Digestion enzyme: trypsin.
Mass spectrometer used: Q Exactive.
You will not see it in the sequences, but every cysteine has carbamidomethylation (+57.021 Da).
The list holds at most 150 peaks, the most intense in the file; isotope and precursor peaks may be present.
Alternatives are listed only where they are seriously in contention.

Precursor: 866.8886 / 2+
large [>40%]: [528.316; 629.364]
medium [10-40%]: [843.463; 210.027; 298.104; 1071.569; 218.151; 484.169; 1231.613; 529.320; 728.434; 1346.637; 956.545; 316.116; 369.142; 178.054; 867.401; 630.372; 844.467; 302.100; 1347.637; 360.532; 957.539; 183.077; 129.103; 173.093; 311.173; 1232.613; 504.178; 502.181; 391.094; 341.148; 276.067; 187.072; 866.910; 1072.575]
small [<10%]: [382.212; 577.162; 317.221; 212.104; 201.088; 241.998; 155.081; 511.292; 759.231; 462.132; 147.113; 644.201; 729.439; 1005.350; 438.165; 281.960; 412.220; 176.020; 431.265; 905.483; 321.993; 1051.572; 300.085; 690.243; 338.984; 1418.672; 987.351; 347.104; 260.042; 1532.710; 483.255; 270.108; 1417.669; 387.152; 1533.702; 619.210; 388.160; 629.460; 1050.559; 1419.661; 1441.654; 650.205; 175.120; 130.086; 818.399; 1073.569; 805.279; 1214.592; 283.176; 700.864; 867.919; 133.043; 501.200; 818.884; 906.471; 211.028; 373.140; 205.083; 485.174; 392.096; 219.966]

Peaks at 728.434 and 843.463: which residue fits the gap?
Gap 115.029: aspartate (D), residue mass 115.027.

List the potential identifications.
EADADCDLDVTPNVAK
Confidence in the match: 0.99

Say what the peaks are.
129.103 is y1-H2O+, 130.086 is y1-NH3+, 133.043 is imm C(cam), 147.113 is y1+, 173.093 is a2+, 183.077 is b2-H2O+, 187.072 is internal-AD, 201.088 is b2+, 212.104 is internal-PN, 218.151 is y2+, 276.067 is internal-DC, 298.104 is b3-H2O+, 302.100 is internal-DAD, 311.173 is internal-PNV, 316.116 is b3+, 317.221 is y3+, 347.104 is internal-ADC, 369.142 is b4-H2O+, 373.140 is internal-ADAD, 382.212 is internal-PNVA, 387.152 is b4+, 391.094 is internal-DCD, 392.096 is internal-DCD 13C, 412.220 is internal-VTPN, 431.265 is y4+, 462.132 is internal-DADC, 484.169 is b5-H2O+, 485.174 is b5-H2O+ 13C, 502.181 is b5+, 504.178 is internal-DCDL, 511.292 is y5-NH3+, 528.316 is y5+, 529.320 is y5+ 13C, 629.364 is y6+, 630.372 is y6+ 13C, 644.201 is b6-H2O+, 728.434 is y7+, 729.439 is y7+ 13C, 759.231 is b7-H2O+, 843.463 is y8+, 844.467 is y8+ 13C, 956.545 is y9+, 1005.350 is b9+, 1071.569 is y10+, 1072.575 is y10+ 13C, 1073.569 is y10+ 13C2, 1231.613 is y11+, 1232.613 is y11+ 13C, 1346.637 is y12+, 1347.637 is y12+ 13C, 1417.669 is y13+, 1418.672 is y13+ 13C, 1532.710 is y14+, 1533.702 is y14+ 13C